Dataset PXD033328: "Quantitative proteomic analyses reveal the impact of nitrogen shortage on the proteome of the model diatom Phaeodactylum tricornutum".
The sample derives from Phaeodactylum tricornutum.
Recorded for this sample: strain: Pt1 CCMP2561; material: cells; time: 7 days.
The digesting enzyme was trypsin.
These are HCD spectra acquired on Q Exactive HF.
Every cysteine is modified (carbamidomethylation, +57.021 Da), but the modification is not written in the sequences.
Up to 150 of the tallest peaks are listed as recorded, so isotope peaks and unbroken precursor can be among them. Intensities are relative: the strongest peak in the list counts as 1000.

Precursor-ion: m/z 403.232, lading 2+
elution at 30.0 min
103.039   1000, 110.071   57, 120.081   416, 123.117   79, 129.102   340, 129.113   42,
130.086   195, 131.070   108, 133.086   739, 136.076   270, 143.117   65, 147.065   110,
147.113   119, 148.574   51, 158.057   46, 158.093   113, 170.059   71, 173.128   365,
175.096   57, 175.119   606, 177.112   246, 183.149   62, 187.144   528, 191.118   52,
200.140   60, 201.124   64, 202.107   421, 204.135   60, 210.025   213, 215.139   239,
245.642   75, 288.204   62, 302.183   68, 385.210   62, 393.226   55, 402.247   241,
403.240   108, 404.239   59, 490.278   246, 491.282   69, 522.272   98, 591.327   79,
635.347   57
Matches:
1. TLTPAFR [good]
Mods: none | Elemental formula: C37H60N10O10 | Matched intensity: 31% | Bond coverage: 4 of 6 | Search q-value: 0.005 | Taxon: Phaeodactylum tricornutum
Marked peaks:
175.12,y1
187.14,a2
120.08,immonium F
490.28,y4
215.14,b2
158.09,y1-NH3
591.33,y5
245.64,y4++
491.28,y4 M+1
393.23,y3
129.11,immonium R